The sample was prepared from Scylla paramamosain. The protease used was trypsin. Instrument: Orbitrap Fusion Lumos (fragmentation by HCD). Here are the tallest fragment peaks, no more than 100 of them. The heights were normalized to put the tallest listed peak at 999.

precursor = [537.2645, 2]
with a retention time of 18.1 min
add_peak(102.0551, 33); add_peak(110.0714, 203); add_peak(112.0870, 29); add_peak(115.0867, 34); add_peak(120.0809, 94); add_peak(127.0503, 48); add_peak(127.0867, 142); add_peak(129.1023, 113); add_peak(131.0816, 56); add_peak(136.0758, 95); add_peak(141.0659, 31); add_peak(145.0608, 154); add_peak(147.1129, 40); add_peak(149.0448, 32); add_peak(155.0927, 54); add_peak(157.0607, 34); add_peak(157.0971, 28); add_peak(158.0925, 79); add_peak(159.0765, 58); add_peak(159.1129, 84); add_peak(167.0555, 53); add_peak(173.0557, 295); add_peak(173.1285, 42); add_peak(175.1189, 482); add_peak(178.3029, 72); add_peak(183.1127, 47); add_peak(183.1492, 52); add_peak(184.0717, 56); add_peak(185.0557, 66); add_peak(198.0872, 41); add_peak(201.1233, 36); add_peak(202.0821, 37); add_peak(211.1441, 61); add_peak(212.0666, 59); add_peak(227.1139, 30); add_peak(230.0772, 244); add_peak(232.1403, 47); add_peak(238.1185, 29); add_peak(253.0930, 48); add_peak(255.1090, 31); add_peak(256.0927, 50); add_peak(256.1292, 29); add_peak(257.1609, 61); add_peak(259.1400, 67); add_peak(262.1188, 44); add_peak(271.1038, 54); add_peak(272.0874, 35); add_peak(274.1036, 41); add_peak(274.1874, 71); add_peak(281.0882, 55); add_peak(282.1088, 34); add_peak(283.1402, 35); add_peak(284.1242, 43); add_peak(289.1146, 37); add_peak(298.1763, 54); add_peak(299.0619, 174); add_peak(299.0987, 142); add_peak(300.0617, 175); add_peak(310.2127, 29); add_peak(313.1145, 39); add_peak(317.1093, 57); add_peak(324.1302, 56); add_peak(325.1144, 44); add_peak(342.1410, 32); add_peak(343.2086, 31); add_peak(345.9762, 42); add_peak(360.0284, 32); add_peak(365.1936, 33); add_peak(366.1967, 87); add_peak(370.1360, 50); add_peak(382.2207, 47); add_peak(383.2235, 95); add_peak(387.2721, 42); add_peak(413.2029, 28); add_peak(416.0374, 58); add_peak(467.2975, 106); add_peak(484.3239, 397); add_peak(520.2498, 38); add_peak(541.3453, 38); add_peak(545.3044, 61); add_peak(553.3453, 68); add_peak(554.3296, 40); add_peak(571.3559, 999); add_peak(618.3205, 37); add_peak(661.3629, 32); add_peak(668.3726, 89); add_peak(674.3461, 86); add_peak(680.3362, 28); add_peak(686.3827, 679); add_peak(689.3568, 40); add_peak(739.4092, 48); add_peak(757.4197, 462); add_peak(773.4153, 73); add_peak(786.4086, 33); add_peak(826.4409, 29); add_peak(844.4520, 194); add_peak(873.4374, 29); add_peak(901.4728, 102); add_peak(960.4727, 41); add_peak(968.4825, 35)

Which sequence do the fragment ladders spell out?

The precursor at m/z 537.2645, charge 2+, has a neutral mass of 1072.514 Da.

y-ion series, C-terminus onward, starting at 19.018 (water plus a proton):
y1 175.1189: +156.1011 = R
y2 274.1874: +99.0685 = V
y3 387.2721: +113.0847 = L/I
y4 484.3239: +97.0518 = P
y5 571.3559: +87.0320 = S
y6 686.3827: +115.0268 = D
y7 757.4197: +71.0370 = A
y8 844.4520: +87.0323 = S
y9 901.4728: +57.0208 = G
How far from the last y ion to MH+? 172.05 = tentatively D + G, order unknown

b series, read from the N-terminus, starting from a proton (1.007):
b2 173.0557: +172.0484 = tentatively D + G, order unknown
b3 230.0772: +57.0215 = G
b4 317.1093: +87.0321 = S

These steps get as far as [gap 172.0484]GSADSPLVR, leaving the gaps open. I and L are not distinguished.

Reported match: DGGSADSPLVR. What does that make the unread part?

172.0484: DG, 172.048 by calculation
Its calculated mass is 1072.515 Da, and the precursor gives 1072.514.

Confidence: secure, 99%
Fragment assignments:
mz,ion
175.1189,y1+
274.1874,y2+
387.2721,y3+
484.3239,y4+
571.3559,y5+
686.3827,y6+
757.4197,y7+
844.4520,y8+
901.4728,y9+
173.0557,b2+
230.0772,b3+
317.1093,b4+
158.0925,y1-NH3+
257.1609,y2-NH3+
467.2975,y4-NH3+
553.3453,y5-H2O+
554.3296,y5-NH3+
668.3726,y6-H2O+
739.4092,y7-H2O+
826.4409,y8-H2O+
212.0666,b3-H2O+
299.0987,b4-H2O+
370.1360,b5-H2O+
145.0608,a2+
202.0821,a3+
289.1146,a4+
131.0816,internal SA-CO
141.0659,internal SA-H2O
159.0765,internal SA
183.1492,internal PL-CO
211.1441,internal PL
256.0927,internal SAD-H2O
274.1036,internal SAD
298.1763,internal SPL
310.2127,internal PLV
413.2029,internal DSPL
112.0870,immonium R-NH3